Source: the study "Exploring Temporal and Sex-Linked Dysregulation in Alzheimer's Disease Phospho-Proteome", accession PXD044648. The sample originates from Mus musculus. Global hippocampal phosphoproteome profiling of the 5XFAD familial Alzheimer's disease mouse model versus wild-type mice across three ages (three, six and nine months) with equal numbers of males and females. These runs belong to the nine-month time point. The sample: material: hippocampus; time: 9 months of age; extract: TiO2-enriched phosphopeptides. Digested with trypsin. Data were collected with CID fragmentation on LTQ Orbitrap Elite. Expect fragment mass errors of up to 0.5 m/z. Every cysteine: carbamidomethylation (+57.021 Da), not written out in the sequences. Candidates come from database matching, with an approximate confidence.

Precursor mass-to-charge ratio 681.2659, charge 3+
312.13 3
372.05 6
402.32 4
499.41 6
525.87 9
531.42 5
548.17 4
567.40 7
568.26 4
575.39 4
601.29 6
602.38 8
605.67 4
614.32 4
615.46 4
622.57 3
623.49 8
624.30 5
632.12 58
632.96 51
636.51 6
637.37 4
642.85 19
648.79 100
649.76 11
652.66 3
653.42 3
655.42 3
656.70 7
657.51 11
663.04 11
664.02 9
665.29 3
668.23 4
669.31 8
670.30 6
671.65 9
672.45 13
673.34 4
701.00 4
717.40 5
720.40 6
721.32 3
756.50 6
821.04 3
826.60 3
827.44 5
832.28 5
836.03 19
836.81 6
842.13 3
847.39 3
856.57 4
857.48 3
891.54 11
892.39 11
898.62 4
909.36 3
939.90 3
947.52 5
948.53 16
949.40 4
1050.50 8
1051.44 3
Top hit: DQQPS[+79.9663]GSEGEDDDAEAALK (likely); alternatively DQQPSGS[+79.9663]EGEDDDAEAALK (long shot)
From protein: THUMP domain-containing protein 1 (Thumpd1, Q99J36)
Observed mass: 2040.776 Da
Assignments, assuming the first: 402.32 = y_4, 531.42 = y_5, 602.38 = y_6, 717.40 = y_7, 832.28 = y_8, 947.52 = y_9, 567.40 = y_11²⁺, 632.12 = y_12²⁺, 836.03 = y_16²⁺, 372.05 = b_3, 909.36 = b_8, 663.04 = b_12²⁺, 948.53 = b_18²⁺, 671.65 = b_13-H3PO4²⁺, 648.79 = p-H3PO4³⁺